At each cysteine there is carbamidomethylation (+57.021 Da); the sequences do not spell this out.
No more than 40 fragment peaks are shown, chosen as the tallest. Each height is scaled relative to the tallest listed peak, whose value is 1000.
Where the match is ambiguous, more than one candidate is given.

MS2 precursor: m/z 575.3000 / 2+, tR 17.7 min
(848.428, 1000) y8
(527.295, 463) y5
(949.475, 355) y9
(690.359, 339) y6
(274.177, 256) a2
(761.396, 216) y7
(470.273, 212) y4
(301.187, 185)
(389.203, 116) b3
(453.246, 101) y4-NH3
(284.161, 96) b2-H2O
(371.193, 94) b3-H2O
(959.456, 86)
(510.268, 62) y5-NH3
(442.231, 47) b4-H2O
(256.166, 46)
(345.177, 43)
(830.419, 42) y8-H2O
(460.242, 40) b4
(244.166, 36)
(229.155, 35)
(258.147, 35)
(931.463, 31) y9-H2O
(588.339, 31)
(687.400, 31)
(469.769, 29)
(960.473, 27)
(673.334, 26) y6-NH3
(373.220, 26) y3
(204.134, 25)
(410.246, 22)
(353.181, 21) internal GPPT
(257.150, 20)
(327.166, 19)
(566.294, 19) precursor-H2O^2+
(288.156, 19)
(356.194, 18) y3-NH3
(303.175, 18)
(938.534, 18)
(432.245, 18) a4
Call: K[+72.0211]TSAYGPPTR
Posterior probability: 0.75
Next best: other (0.25)
Measured neutral mass: 1148.585 Da

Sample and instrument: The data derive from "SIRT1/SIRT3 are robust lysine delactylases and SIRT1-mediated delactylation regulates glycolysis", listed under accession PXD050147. Organism(s): Homo sapiens. Recorded for this sample: strain: HepG2; material: cells; health: hepatoblastoma; genotype: SIRT1 knockout; extract: lysine lactylation peptide enrichment (pan anti-Kla). The protease used was trypsin. Spectra were recorded on Q Exactive HF using HCD fragmentation.